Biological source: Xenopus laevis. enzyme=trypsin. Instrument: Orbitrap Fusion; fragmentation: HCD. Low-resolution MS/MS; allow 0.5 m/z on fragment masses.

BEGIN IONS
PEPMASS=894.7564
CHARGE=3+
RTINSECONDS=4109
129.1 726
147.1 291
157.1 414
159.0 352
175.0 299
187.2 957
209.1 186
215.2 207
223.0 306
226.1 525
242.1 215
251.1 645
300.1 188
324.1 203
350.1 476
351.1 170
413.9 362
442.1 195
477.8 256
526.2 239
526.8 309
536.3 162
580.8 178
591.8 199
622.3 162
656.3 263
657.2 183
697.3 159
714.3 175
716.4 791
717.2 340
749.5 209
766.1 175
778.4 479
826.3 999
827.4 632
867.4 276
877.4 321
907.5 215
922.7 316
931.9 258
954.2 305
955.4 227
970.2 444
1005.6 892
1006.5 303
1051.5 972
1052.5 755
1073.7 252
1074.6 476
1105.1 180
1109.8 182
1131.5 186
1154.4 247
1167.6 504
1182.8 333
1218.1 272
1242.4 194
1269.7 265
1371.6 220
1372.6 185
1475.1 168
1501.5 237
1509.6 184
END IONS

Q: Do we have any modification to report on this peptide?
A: None.

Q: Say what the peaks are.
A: 175.0 y1, 826.3 y7, 413.9 y7 2+, 477.8 y8 2+, 1051.5 y9, 526.2 y9 2+, 1182.8 y10, 591.8 y10 2+, 656.3 y11 2+, 714.3 y12 2+, 749.5 y13 2+, 970.2 y16 2+, 1005.6 y17 2+, 1073.7 y18 2+, 716.4 y18 3+, 778.4 y19 3+, 251.1 b2, 350.1 b3, 536.3 b4, 907.5 b7, 1371.6 b11, 157.1 y1-H2O, 223.0 a2, 159.0 Imm-W, 827.4 y7 iso1, 1052.5 y9 iso1, 1372.6 b11 iso1

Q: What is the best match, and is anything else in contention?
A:
- SYVWHAYDYADEMPKPEQLAIR (confident)

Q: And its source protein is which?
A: Nuclear pore complex protein Nup153 (ranbp2.L, A0A8J1MB46), residues 1263 to 1284; it is shared, with other genes numbering 2.

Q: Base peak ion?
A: You are looking at y7 at m/z 826.3, which corresponds to the last 7 residues (PEQLAIR), charge 1+.

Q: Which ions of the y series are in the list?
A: y1, y7, y8, y9, y10, y11, y12, y13, y16, y17, y18 and y19.